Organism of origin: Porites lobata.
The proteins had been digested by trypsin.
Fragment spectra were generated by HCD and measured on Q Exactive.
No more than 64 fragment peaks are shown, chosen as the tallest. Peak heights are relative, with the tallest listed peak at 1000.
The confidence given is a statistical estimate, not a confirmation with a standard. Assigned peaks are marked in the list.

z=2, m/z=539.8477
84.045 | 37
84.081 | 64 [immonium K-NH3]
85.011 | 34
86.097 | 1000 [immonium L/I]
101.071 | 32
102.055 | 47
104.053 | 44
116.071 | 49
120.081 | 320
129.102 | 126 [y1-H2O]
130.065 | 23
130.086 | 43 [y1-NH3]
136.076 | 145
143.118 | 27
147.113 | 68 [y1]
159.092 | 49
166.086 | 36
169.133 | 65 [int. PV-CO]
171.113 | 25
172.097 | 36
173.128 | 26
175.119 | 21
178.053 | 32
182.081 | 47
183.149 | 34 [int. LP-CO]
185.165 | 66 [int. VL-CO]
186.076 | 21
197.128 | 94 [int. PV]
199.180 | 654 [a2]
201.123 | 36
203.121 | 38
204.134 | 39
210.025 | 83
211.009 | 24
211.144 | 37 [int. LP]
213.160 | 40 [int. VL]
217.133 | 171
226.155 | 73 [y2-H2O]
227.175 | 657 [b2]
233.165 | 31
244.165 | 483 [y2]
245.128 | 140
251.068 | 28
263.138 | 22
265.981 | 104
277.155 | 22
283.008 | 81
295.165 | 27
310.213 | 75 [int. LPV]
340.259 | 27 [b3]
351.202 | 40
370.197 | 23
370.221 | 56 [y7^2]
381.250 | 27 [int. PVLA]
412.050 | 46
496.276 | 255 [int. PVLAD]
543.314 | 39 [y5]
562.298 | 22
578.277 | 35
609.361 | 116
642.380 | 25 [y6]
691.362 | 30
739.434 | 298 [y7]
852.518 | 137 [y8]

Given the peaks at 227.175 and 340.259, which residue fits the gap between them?
Spacing 113.084 -> leucine or isoleucine (L/I), residue mass 113.084.

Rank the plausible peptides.
LILPVLADPK (0.99)

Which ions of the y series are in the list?
y1, y2, y5, y6, y7 and y8.

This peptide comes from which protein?
26S proteasome non-ATPase regulatory subunit 2 (PLOB_00009344, A0ABN8QQ57), residues 491 to 500.